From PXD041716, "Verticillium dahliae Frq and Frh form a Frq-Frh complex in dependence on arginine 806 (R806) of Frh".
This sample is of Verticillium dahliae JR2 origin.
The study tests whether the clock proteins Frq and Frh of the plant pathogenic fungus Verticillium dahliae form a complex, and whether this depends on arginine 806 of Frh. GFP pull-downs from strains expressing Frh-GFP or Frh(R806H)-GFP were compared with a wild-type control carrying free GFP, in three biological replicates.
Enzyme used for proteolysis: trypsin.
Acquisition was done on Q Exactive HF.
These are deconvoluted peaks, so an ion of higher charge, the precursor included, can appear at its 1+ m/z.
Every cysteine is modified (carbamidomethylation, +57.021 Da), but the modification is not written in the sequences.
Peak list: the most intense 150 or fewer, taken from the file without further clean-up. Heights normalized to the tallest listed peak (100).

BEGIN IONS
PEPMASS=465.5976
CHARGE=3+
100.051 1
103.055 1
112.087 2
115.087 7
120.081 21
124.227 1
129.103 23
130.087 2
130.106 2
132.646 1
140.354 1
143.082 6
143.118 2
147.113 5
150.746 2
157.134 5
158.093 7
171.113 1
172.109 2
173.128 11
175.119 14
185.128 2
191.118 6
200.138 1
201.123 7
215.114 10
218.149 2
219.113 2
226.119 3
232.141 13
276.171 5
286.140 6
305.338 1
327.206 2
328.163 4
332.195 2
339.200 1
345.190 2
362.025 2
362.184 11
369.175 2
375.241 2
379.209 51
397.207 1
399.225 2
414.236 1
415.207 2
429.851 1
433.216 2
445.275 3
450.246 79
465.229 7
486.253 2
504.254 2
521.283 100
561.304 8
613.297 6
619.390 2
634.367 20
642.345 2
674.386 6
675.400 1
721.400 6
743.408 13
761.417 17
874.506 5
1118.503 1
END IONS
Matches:
1) FKVADLSLAAFGR (confidence 0.95)
Formula: C65H103N17O17
Theoretical neutral mass: 1393.7718 Da
Mass error: -0.6 ppm
Share of listed intensity explained: 83%
Source protein: Adenosylhomocysteinase (BJF96_g5168, A0A2J8F7L7)
Protein positions: 8-20
Organism: Verticillium dahliae
Measured neutral mass: 1393.771 Da
Peaks accounted for: Imm-R-NH3 (112.087); internal-AA-CO (115.087); Imm-F (120.081); internal-AA (143.082); internal-VA-CO (143.118); internal-LA-CO (157.134); y1-NH3 (158.093); internal-VA (171.113); internal-LS-CO (173.128); y1 (175.119); internal-LA (185.128); internal-AF-CO (191.118); internal-LS (201.123); y2-NH3 (215.114); internal-AF (219.113); y2 (232.141); b2 (276.171); internal-VAD (286.140); y3-NH3 (362.184); b3 (375.241); y3 (379.209); internal-VADL (399.225); internal-KVAD (414.236); y4-NH3 (433.216); y4 (450.246); y5-NH3 (504.254); y5 (521.283); b5 (561.304); y6 (634.367); b6 (674.386); y7 (721.400); b7-H2O (743.408); b7 (761.417); b8 (874.506)